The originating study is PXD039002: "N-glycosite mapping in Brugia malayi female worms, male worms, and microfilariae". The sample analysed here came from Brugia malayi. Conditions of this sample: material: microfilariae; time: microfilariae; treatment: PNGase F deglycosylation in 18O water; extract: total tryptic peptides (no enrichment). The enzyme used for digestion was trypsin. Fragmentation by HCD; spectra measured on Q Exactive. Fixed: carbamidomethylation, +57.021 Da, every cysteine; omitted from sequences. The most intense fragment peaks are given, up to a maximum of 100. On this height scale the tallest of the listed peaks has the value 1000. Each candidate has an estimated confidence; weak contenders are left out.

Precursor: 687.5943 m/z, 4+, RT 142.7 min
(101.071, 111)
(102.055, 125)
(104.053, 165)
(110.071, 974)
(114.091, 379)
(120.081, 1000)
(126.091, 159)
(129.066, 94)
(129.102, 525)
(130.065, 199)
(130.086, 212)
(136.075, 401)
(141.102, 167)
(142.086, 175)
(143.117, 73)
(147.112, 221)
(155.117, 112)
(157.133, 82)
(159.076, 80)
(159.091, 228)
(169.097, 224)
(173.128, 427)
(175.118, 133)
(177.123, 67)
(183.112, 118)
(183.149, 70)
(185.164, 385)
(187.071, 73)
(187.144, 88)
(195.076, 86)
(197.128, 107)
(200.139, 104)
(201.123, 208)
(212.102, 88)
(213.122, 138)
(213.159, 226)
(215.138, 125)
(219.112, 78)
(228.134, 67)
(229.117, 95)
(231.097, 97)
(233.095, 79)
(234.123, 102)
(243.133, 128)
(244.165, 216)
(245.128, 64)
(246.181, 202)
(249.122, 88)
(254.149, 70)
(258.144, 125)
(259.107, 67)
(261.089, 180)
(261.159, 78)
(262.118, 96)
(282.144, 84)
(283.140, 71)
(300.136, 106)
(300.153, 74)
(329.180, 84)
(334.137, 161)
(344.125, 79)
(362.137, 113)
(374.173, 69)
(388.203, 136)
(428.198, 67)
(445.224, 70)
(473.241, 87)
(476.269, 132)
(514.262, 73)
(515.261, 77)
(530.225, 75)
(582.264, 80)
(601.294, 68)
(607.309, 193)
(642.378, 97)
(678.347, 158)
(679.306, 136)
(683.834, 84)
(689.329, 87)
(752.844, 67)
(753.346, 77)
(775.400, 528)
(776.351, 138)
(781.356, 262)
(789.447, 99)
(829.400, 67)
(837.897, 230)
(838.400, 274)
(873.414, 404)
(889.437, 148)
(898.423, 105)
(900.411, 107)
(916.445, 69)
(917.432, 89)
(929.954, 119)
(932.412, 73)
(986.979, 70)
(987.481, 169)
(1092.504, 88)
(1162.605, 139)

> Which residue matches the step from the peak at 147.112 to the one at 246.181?
They sit 99.069 apart, and that matches valine (V) (residue mass 99.068).

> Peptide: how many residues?
Residue count: 25.

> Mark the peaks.
- imm E, 102.06
- imm M, 104.05
- imm H, 110.07
- imm F, 120.08
- y1-H2O, 129.10
- y1-NH3, 130.09
- y1, 147.11
- b2-NH3, 183.11
- b2, 200.14
- y2, 246.18
- int NPA, 283.14
- int PAM, 300.14
- b3, 329.18
- int EFG, 334.14
- int MTE-H2O, 344.13
- int MTE, 362.14
- y7 2+, 388.20
- b8-H2O 2+, 428.20
- y8 2+, 445.22
- y4, 476.27
- int PAMTE, 530.23
- int PFAHE, 582.26
- y5, 607.31
- y6, 678.35
- b12 2+, 679.31
- b13 2+, 752.84
- b13 2+ iso1, 753.35
- y7, 775.40
- b7, 776.35
- b14 2+, 781.36
- b15 2+, 837.90
- b15 2+ iso1, 838.40
- b8, 873.41
- y8, 889.44
- b17 2+, 929.95
- b18 2+, 986.98

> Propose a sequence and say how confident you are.
KAEFNADPFAHEFGIAINPAMTEVK (99%)